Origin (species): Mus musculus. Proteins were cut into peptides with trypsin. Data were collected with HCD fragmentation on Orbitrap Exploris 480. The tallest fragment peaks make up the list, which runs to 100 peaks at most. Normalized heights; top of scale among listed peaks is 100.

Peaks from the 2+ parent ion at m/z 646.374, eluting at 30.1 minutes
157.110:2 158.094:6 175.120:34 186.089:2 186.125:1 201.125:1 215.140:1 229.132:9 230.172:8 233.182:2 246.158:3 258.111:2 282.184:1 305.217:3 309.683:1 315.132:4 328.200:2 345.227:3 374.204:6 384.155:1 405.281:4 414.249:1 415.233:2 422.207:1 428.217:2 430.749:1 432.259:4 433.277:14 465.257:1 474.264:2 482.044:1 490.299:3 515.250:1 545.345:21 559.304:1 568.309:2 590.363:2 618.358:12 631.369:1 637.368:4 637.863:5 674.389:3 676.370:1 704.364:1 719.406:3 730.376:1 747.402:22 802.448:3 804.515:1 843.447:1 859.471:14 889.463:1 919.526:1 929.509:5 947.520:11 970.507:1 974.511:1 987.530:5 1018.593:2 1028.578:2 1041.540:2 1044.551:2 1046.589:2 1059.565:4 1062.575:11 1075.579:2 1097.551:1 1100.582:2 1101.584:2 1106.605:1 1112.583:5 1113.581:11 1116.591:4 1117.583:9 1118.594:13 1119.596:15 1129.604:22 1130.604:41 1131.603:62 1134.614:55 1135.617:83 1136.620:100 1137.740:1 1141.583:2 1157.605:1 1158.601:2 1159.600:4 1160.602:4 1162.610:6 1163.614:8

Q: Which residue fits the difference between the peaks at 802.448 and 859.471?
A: A gap of 57.023 fits glycine (G), residue mass 57.021.

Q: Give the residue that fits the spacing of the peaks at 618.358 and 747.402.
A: The interval measures 129.044 and matches glutamate (E), residue mass 129.043.

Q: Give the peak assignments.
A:
y1	175.120
y2	246.158
y3	345.227
y4	432.259
y5	545.345
y6	674.389
y7	802.448
y8	859.471
b1	433.277
b2	490.299
b3	618.358
b4	747.402
b6	947.520
b7	1046.589
y1-H2O	157.110
y1-NH3	158.094
y2-NH3	229.132
y3-NH3	328.200
y4-H2O	414.249
y4-NH3	415.233
b4-NH3	730.376
b6-H2O	929.509
b7-H2O	1028.578
a1	405.281
a3	590.363
a4	719.406
a6	919.526
a7	1018.593
precursor-H2O²⁺	637.368
precursor-NH3²⁺	637.863
internal GQE	315.132
internal GQEL	428.217
cleaved tag	305.217

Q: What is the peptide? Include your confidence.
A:
1. [+304.2071]-QGQELSVAR (near certain, 99%)

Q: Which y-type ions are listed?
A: y1, y2, y3, y4, y5, y6, y7 and y8.

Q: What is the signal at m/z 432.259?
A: m/z 432.259: y4, the last 4 residues (SVAR), charge 1+.

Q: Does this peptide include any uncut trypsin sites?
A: Missed cleavages: none.

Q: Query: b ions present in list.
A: b1, b2, b3, b4, b6 and b7.